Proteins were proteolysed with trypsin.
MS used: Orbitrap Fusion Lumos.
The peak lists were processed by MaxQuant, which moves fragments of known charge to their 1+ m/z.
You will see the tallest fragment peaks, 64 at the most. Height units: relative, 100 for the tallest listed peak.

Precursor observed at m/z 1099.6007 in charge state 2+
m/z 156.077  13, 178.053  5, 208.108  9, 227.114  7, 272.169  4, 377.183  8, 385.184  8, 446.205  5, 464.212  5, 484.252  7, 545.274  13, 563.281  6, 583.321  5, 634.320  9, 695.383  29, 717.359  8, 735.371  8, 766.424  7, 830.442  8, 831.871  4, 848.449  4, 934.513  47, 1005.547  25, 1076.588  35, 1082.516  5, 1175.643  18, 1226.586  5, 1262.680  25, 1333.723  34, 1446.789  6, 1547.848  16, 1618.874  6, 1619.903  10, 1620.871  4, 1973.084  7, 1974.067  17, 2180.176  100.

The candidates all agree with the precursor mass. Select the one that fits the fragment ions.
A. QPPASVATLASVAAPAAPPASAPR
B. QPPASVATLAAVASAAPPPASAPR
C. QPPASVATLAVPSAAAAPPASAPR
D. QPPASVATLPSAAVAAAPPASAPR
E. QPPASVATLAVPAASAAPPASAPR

Option: A; peptide: QPPASVATLASVAAPAAPPASAPR.

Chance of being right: 99%
Fragment assignments: 934.513: y10, 1076.588: y12, 1333.723: y15, 695.383: y7, 1005.547: y11, 1262.680: y14, 1175.643: y13, 1547.848: y17, 208.108: b2-H2O, 634.320: b7-NH3, 377.183: b4-NH3, 735.371: b8-NH3, 766.424: y8, 484.252: y5-NH3, 1973.084: y22, 1446.789: y16, 1618.874: y18, 563.281: b6-NH3, 464.212: b5-NH3, 848.449: b9-NH3, 272.169: y2